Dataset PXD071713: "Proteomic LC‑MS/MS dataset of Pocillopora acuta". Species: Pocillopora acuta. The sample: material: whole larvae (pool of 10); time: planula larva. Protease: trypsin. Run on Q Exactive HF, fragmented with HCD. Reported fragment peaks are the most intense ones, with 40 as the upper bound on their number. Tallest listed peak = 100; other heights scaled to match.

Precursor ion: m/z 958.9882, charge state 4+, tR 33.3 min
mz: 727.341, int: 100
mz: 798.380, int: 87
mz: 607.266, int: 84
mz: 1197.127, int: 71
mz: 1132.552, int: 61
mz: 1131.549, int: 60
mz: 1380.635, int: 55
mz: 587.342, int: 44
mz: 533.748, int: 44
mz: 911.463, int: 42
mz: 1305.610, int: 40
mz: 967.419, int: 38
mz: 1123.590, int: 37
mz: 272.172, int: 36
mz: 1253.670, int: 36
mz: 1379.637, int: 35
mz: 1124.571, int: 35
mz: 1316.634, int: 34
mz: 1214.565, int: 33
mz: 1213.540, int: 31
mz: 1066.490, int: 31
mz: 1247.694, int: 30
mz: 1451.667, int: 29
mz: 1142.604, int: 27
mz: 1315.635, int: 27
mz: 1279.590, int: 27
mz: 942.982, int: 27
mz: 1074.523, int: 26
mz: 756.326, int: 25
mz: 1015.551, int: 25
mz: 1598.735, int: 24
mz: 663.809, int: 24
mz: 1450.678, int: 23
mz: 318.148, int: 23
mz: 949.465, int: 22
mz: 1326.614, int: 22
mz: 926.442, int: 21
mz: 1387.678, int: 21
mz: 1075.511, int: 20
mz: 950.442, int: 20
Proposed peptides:
1) NGDRPESPNVM[+15.9949]IIFTDGGTHKSSKPYSTVLPTLEK selected as M+1 [0.90]
Monoisotopic mass: 3830.9149 Da
Explained intensity: 38%
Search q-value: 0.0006
Annotation:
mz,ion
533.75,b(10)++
587.34,y(5)
607.27,b(11)++
663.81,b(12)++
756.33,b(7)
950.44,b(18)-NH3++
967.42,b(9)
1015.55,y(19)++
1066.49,b(10)
1123.59,y(21)++
1197.13,y(22)++
1213.54,b(11)
1247.69,y(11)
1253.67,y(23)++
1326.61,b(12)